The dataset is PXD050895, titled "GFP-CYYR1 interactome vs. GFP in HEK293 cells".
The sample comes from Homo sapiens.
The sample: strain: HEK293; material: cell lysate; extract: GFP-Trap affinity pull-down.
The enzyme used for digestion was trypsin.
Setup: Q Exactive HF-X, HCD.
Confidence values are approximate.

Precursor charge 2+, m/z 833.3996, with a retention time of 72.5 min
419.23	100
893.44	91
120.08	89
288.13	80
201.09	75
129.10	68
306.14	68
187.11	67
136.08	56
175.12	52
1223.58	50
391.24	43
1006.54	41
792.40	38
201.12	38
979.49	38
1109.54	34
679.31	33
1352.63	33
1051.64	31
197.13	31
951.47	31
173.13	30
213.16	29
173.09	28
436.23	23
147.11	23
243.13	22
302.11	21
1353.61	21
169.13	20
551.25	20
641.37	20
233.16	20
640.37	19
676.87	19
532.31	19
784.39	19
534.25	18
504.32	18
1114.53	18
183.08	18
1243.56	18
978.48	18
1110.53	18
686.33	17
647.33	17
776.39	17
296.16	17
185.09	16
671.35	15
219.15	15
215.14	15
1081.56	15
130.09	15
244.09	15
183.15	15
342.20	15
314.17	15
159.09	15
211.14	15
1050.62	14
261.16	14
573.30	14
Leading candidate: EALENCITLQDFNR
Conf.: near certain
Alternative assignments: none found
Modifications: none
Elemental formula: C70H112N20O25S
Calculated mass: 1664.7828 Da
Bonds covered: 11 of 13
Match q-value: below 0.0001
Source protein: Condensin complex subunit 3 (NCAPG, Q9BPX3)
Position in protein: 504-517
Taxon: Homo sapiens
Residues the ladder does not order: E1-A2, F12-N13
Fragment ions:
120.08 imm(F)
173.09 a2
175.12 y1
183.08 b2-18
201.09 b2
296.16 b3-18
314.17 b3
436.23 y3
551.25 y4
679.31 y5
792.40 y6
893.44 y7
1006.54 y8
1109.54 y9
1223.58 y10
1352.63 y11